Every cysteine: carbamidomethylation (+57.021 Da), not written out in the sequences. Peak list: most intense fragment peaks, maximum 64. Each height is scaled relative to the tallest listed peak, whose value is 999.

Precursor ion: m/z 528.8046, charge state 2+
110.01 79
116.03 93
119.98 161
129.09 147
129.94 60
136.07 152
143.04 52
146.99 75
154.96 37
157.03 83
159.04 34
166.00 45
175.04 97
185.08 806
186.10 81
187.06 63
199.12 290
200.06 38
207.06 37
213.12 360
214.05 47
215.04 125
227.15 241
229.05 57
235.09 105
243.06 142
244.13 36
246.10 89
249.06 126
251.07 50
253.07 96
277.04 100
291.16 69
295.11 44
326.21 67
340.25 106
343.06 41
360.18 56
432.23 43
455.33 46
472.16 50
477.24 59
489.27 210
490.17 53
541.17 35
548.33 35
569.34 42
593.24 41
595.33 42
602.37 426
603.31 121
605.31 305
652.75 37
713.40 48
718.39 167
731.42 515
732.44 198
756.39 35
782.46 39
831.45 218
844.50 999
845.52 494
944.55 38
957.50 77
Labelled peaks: no assignments
Match: no peptide assigned
Measured neutral mass: 1055.595 Da

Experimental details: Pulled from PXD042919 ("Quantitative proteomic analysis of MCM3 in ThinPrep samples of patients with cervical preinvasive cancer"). Organism: Homo sapiens. Conditions of this sample: material: cervical cytology cells (ThinPrep liquid-based sample); method: Orbitrap Fusion, DDA. Digest: trypsin. Low-resolution MS/MS; allow 0.5 m/z on fragment masses.